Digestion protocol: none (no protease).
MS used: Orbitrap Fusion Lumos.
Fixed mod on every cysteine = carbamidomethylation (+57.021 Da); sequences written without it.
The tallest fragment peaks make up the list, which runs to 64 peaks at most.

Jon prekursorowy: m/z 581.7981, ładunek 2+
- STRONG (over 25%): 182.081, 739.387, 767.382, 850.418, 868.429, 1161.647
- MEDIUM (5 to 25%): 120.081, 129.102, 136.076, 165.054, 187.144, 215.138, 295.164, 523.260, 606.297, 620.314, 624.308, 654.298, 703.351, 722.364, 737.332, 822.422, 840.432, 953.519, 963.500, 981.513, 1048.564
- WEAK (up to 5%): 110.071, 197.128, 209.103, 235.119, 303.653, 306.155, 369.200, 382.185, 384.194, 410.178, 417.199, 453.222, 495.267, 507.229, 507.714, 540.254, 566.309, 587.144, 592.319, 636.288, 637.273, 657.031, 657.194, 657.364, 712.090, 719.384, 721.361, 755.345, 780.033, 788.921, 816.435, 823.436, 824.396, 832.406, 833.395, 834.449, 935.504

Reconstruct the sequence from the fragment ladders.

Precursor neutral mass is 1161.582 Da (m/z 581.7981, charge state 2+).

b series, read from the N-terminus, beginning at a proton (1.007):
b? 382.185: +381.178 = unidentified residues
b? 453.222: +71.037 = A
b? 540.254: +87.032 = S
b? 654.298: +114.044 = N
b? 767.382: +113.084 = L/I
b? 868.429: +101.047 = T
b? 981.513: +113.084 = L/I
Between the last b ion and the whole peptide (MH+ - H2O): 163.07 = Y

Combined: {381.178}ASNLTLY. These steps give only the mass of each gap. I and L are not distinguished.

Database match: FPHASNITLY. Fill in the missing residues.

FPH weighs 381.180, for the gap of 381.178.
Calculated mass 1161.582 Da; observed 1161.582 Da.

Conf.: high, 99%
Peak annotations: 850.418 is b8-H2O, 868.429 is b8, 767.382 is b7, 739.387 is a7, 182.081 is y1, 654.298 is b6, 981.513 is b9, 295.164 is y2, 136.076 is Imm-Y, 963.500 is b9-H2O, 187.144 is int IT-CO, 840.432 is a8, 120.081 is Imm-F, 620.314 is int PHASNI, 215.138 is int IT, 953.519 is a9, 110.071 is Imm-H, 636.288 is b6-H2O, 540.254 is b5, 382.185 is b3, 507.229 is int PHASN, 453.222 is b4, 209.103 is int HA, 410.178 is int HASN, 235.119 is int PH, 637.273 is b6-NH3, 197.128 is int IT-H2O, 384.194 is b7 2+, 306.155 is int PHA